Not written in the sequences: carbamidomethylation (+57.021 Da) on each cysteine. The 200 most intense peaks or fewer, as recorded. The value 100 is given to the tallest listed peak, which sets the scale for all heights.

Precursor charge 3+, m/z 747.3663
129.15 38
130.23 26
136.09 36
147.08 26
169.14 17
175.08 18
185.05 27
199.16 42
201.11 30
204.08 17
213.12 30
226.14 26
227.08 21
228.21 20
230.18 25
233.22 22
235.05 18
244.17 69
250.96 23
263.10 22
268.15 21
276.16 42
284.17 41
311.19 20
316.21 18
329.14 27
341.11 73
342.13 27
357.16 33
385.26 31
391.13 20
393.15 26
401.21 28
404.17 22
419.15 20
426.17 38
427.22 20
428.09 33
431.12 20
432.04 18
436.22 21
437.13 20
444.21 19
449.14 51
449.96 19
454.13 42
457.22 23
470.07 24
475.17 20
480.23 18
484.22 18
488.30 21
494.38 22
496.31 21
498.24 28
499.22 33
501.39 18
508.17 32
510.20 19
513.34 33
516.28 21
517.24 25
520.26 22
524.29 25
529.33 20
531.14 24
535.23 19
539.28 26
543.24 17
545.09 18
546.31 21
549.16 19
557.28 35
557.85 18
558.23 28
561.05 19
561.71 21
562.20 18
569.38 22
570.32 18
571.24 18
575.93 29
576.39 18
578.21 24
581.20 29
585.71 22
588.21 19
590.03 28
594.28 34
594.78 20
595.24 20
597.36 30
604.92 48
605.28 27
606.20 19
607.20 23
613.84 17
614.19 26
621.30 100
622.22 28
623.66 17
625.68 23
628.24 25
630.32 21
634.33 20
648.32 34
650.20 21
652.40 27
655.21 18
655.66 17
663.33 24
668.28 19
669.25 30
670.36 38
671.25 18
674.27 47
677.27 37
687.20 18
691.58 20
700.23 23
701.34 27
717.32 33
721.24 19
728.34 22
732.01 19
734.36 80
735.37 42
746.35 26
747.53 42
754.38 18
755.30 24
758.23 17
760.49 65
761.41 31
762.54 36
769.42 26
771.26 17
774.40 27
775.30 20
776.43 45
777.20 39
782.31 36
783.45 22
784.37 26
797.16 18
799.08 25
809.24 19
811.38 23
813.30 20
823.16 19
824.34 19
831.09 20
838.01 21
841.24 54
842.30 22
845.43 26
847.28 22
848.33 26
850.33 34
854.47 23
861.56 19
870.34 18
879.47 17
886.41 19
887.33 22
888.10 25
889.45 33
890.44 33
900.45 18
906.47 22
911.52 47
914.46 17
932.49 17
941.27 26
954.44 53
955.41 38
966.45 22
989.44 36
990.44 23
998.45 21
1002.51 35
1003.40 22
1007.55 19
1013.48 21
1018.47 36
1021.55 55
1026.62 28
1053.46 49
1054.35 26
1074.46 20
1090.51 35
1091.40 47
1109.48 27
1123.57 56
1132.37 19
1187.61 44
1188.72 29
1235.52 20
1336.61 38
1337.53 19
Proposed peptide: DYM[+15.9949]DKGDLVPDQLILDM[+15.9949]VK
Match confidence: 99%
Also possible: nothing close
Mods: oxidation on M3 and oxidation on M17
Calculated monoisotopic mass: 2239.0752 Da
Precursor mass error: +0.8 ppm
Explained intensity: 16%
Backbone bonds with an ion: 12 of 18
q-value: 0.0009
Protein match: Adenylate kinase (adk, Q110C6)
Location: 52-70
Organism: Trichodesmium erythraeum
Neutral mass: 2239.077 Da
Order taken from the database: D1-M3, G6-D7, D11-L13, M17-V18
Identified fragments:
147.08: y1
393.15: y3
508.17: y4
621.30: y5
734.36: y6
1090.51: y9
1187.61: y10
594.28: y10(2+)
850.33: y15(2+)
426.17: b3
669.25: b5
841.24: b7
954.44: b8
1053.46: b9
575.93: b10(2+)
136.09: immonium Y
622.22: y5 iso1
735.37: y6 iso1
842.30: b7 iso1
955.41: b8 iso1
1054.35: b9 iso1
1188.72: y10 iso1

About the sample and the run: Sample from Trichodesmium erythraeum IMS101. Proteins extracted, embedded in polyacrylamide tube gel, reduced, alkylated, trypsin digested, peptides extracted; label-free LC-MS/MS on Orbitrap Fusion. Experimental condition: strain: IMS101. Proteins were proteolysed with trypsin. The mass spectrometer was Orbitrap Fusion. Fragment masses are of low resolution, good to about 0.5 m/z.